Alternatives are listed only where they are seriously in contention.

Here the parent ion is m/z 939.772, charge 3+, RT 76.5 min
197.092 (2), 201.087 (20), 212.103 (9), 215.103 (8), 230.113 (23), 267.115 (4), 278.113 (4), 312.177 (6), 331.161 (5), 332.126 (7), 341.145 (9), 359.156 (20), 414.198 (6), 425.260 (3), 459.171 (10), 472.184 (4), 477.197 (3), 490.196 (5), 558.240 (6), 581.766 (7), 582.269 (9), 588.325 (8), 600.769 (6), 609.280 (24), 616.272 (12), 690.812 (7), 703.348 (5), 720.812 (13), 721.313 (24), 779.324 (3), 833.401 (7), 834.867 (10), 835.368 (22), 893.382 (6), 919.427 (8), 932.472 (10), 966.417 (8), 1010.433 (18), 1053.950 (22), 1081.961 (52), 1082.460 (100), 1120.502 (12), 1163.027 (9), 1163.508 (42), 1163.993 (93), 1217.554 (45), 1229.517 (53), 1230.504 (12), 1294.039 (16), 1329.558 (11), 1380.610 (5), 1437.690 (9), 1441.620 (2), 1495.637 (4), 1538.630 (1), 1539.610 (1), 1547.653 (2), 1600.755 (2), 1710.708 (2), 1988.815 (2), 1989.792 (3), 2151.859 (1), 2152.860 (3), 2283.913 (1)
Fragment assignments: 197.092 [b2-H2O]; 215.103 [b2]; 312.177 [y2]; 425.260 [y3]; 459.171 [b4]; 490.196 [int DYPN]; 558.240 [b5]; 588.325 [y4]; 600.769 [y10-NH3²⁺]; 609.280 [y10²⁺]; 690.812 [y11²⁺]; 703.348 [y5]; 833.401 [b7]; 919.427 [y7]; 932.472 [b8]; 1120.502 [y9]; 1217.554 [y10]; 1380.610 [y11]; 1437.690 [b12]; 1495.637 [y12]; 1600.755 [b13]
Sequence: DVEDVKFVINYDYPNSSEDYIHR - 0.99
Molecular formula: C126H181N31O43
Bond coverage: 14 of 22
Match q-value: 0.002
Protein match: Probable ATP-dependent RNA helicase DDX5 (Ddx5, Q61656)
Location: 406-428
Termini: one end was not made by the enzyme
Residues the ladder does not order: D1-V2, E3-D4, K6-F7, I9-Y11, N15-S16, S17-E18, H22-R23

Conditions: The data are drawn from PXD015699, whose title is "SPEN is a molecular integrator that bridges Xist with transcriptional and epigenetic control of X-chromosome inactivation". Species of origin: Mus musculus. Recorded for this sample: material: nuclear extract; extract: GFP-trap immunoprecipitate. Digested with trypsin. Spectra were recorded on Q Exactive HF-X using HCD fragmentation.